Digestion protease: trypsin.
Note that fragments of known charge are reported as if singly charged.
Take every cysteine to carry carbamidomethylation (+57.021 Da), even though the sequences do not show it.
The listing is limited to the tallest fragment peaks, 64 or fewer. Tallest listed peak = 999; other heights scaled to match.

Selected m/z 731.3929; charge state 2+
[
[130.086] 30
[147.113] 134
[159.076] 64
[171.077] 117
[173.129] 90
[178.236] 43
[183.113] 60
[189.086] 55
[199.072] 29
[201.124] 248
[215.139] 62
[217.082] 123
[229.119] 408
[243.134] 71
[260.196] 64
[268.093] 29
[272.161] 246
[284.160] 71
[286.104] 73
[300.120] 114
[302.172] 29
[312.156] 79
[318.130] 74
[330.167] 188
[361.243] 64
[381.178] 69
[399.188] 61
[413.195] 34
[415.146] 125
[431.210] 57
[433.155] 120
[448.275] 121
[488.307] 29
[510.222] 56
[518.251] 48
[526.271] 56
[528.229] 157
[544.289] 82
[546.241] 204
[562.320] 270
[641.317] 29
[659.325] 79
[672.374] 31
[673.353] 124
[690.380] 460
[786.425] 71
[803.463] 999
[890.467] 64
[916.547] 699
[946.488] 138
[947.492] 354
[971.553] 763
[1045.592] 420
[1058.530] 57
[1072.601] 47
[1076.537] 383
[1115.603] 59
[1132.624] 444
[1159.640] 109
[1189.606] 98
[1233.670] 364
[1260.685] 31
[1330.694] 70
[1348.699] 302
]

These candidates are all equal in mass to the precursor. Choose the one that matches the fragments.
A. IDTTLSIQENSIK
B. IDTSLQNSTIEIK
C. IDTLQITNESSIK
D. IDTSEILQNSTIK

Answer: D
Series b and y, matched ions: 9 for A, 8 for B, 7 for C and 16 for D.

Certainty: 99%
Identified fragments: 130.09 y1-NH3+; 147.11 y1+; 171.08 internal-TS-H2O; 189.09 internal-TS; 199.07 internal-DT-H2O; 201.12 a2+; 215.14 internal-TI; 217.08 internal-DT; 229.12 b2+; 243.13 internal-EI; 260.20 y2+; 300.12 internal-TSE-H2O; 302.17 a3+; 312.16 b3-H2O+; 318.13 internal-TSE; 330.17 b3+; 361.24 y3+; 399.19 b4-H2O+; 433.16 internal-DTSE; 448.28 y4+; 528.23 b5-H2O+; 546.24 b5+; 562.32 y5+; 641.32 b6-H2O+; 659.33 b6+; 672.37 y6-H2O+; 673.35 y6-NH3+; 690.38 y6+; 803.46 y7+; 916.55 y8+; 1045.59 y9+; 1115.60 y10-NH3+; 1132.62 y10+; 1233.67 y11+; 1330.69 y12-H2O+; 1348.70 y12+